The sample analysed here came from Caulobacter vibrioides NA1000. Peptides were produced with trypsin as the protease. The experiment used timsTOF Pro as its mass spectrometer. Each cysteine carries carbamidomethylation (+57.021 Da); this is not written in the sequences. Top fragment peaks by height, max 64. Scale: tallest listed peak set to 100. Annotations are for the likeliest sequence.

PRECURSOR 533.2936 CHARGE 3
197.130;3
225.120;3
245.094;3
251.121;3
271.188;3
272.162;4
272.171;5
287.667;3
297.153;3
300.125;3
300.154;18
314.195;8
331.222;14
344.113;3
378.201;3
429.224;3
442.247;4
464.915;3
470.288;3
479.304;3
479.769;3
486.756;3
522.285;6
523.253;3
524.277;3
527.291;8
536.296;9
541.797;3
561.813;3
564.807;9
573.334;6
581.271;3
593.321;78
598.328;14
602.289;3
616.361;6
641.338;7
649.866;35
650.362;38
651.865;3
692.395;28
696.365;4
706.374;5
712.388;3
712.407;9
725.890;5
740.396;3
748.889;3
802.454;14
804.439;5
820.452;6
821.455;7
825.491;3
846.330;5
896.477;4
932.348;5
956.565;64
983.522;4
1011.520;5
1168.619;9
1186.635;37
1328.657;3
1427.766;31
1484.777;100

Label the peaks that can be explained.
331.222	y2
616.361	y5
956.565	y9
536.296	y10^2+
564.807	y11^2+
593.321	y12^2+
649.866	y13^2+
1427.766	y14
1484.777	y15
300.154	b3
527.291	b6
712.388	b15^2+
314.195	y2-17
429.224	y3-17
712.407	y6-17
825.491	y7-17
1168.619	y12-17
641.338	y13-17^2+
272.162	a3
650.362	y13^2+ iso1

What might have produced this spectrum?
IGELGGDGGLIAVDRR - 0.99

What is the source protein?
Isoaspartyl peptidase (CCNA_00612, A0A0H3C7D4), residues 252 to 267.

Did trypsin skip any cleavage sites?
The missed-cleavage count is 1, with no cut after R15.